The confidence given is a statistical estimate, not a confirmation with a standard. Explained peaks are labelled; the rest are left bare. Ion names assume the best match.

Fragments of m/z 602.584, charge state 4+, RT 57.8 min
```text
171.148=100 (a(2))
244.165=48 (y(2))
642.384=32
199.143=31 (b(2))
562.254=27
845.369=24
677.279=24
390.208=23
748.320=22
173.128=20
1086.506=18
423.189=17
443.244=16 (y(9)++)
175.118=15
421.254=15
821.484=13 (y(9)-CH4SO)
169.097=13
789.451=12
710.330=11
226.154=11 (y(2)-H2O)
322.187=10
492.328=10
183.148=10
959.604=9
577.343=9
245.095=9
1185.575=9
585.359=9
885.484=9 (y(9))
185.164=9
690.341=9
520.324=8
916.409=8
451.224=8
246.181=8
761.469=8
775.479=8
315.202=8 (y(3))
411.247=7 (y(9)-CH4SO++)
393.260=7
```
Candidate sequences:
1. VVSLNEKEDIKGPLPM(+15.99)AAALAPK (prob. 60%)

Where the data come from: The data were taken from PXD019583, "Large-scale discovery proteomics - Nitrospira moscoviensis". Source organism: Nitrospira moscoviensis. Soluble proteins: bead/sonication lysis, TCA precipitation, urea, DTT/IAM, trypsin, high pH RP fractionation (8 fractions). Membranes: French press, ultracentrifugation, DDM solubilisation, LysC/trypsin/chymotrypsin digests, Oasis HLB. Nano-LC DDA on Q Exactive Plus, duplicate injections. Experimental condition: run type: fraction series; strain: M-1; genome: NZ_CP011801.1; material: cells; medium: NOB mineral salts medium with nitrite; setting: membrane bioreactor, steady state; extract: soluble protein fraction, high pH reversed-phase fractionated; fraction: high pH fraction 6. Proteolysis was carried out with trypsin.